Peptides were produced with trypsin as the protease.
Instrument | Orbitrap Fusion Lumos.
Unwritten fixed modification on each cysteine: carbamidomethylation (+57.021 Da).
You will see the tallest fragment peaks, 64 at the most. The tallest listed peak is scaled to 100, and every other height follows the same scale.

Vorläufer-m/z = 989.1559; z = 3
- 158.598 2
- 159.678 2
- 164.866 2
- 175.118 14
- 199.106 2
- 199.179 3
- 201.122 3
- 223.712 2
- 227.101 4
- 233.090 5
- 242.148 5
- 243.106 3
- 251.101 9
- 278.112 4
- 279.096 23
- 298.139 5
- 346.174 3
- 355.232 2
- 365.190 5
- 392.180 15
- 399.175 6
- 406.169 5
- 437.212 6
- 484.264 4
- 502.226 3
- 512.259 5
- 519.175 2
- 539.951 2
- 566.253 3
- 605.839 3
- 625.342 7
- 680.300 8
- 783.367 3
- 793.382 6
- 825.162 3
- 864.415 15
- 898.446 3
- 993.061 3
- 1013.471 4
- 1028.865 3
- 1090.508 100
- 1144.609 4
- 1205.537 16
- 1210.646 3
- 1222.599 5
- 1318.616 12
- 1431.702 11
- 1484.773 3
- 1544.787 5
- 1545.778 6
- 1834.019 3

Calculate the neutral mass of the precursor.
Subtract 1.00728 from the m/z and multiply the result by 3: 2964.446 Da.

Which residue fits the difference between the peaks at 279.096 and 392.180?
The step is 113.084; leucine or isoleucine (L/I) has residue mass 113.084 and matches it.

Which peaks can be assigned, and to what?
175.118 = y1 | 437.212 = y3 | 566.253 = y4 | 680.300 = y5 | 793.382 = y6 | 864.415 = y7 | 1090.508 = y9 | 1205.537 = y10 | 1318.616 = y11 | 1431.702 = y12 | 1544.787 = y13 | 898.446 = y15++ | 279.096 = b2 | 392.180 = b3 | 1222.599 = y20-NH3++ | 251.101 = a2 | 199.106 = internal PE-CO | 227.101 = internal PE | 242.148 = internal LQ | 243.106 = internal QN | 278.112 = internal NY | 298.139 = internal PEA | 355.232 = internal ILQ | 365.190 = internal NHL | 399.175 = internal FNH | 406.169 = internal QNY | 512.259 = internal IFNH | 1545.778 = y13 isotope

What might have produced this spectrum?
YDILQNYIFNHLLIDPEAINEFDR (prob. 99%)

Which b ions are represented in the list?
b2 and b3.

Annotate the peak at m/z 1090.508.
That's y9 at m/z 1090.508, in other words the last 9 residues (PEAINEFDR), charge 1+.